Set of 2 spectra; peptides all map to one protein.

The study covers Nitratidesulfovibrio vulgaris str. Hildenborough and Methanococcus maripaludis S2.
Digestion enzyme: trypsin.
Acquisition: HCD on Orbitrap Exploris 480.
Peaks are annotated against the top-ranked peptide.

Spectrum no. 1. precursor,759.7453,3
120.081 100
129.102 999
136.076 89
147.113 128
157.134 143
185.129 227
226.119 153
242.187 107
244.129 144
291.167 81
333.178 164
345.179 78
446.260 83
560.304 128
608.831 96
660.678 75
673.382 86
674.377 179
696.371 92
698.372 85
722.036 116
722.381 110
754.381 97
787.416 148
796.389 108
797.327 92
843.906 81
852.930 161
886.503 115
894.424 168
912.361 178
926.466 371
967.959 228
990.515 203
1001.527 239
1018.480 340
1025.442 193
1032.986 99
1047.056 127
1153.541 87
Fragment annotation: [(120.081, "imm F"), (129.102, "y1-H2O"), (147.113, "y1"), (157.134, "a2"), (185.129, "b2"), (242.187, "int LK"), (333.178, "y3"), (446.260, "y4"), (560.304, "y5"), (608.831, "y11++"), (660.678, "y17+++"), (673.382, "y6"), (696.371, "b12++"), (698.372, "y18+++"), (796.389, "y14++"), (852.930, "y15++"), (886.503, "y8"), (926.466, "y16++"), (990.515, "y17++"), (1001.527, "y9"), (1047.056, "y18++")]
Peptide: IALKFLMDESKDVNINIGEK
Estimated confidence: 99%
Probable second peptide in the scan: DKTFTIADYAKLDFDEDSGK [z=3] - b2 244.129, y3 291.167, b3 345.179, y8 912.361, y9 1025.442, y10 1153.541

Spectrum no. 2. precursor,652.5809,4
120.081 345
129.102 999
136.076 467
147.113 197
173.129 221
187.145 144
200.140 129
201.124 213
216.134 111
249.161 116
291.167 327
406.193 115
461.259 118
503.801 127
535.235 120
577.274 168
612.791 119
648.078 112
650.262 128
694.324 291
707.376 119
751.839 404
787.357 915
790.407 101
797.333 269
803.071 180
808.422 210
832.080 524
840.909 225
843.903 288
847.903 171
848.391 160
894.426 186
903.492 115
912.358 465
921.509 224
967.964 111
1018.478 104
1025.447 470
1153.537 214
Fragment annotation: [(120.081, "imm F"), (129.102, "y1-H2O"), (136.076, "imm Y"), (147.113, "y1"), (173.129, "a2"), (200.140, "int AK"), (201.124, "b2"), (216.134, "int SK"), (291.167, "y3"), (406.193, "y4"), (461.259, "b8++"), (535.235, "y5"), (577.274, "y10++"), (612.791, "y11++"), (648.078, "precursor-H2O++++"), (650.262, "y6"), (694.324, "y12++"), (751.839, "y13++"), (787.357, "y14++"), (797.333, "y7"), (803.071, "y21+++"), (832.080, "y22+++"), (843.903, "y15++"), (894.426, "y16++"), (903.492, "b8-H2O"), (912.358, "y8"), (921.509, "b8"), (967.964, "y17++"), (1018.478, "y18++"), (1025.447, "y9"), (1153.537, "y10")]
Peptide: ISKDKTFTIADYAKLDFDEDSGK
Estimated confidence: 99%

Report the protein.
S-layer protein (slp, Q6M088, Methanococcus maripaludis).

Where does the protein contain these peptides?
ISKDKTFTIADYAKLDFDEDSGK (425-447), IALKFLMDESKDVNINIGEK (448-467).

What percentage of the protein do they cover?
43 of 575 residues, which is 7%.